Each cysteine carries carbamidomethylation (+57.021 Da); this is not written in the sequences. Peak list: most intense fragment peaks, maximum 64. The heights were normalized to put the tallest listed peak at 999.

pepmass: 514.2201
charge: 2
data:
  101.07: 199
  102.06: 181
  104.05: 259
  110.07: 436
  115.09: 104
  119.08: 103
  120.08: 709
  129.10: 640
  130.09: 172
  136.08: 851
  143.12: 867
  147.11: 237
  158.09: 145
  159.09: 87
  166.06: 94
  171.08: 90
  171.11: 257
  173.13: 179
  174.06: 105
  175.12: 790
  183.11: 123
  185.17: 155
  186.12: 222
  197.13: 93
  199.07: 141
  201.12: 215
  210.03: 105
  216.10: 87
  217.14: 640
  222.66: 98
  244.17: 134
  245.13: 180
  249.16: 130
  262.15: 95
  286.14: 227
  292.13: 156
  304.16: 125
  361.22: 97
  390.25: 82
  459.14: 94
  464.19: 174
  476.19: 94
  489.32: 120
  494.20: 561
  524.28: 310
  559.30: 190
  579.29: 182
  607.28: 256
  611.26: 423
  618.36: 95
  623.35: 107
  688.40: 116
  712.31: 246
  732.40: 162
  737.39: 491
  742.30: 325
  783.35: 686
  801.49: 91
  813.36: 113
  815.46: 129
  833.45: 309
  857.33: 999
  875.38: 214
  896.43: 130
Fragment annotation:
175.12 → y1
304.16 → y2
464.19 → y3
611.26 → y4
742.30 → y5
857.33 → y6
171.11 → b2
286.14 → b3
158.09 → y1-NH3
143.12 → a2
102.06 → imm(E)
104.05 → imm(M)
120.08 → imm(F)
Best hit: AVDMFCER, 0.99
Mods: only the fixed ones; Calculated mass: 1026.4263 Da; Bond coverage: 6 of 7; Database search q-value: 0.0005; From protein: Serine/threonine-protein phosphatase (Tb05.45E22.710, Q57Z11); Protein positions: 540-547; Organism: Trypanosoma brucei; Measured neutral mass: 1026.426 Da; Order taken from the database: A1-V2

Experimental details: The sample comes from Trypanosoma brucei. Digestion of the proteins employed trypsin. Which instrument? Q Exactive. Fragment m/z values are singly charged equivalents where a charge could be assigned, and as recorded otherwise.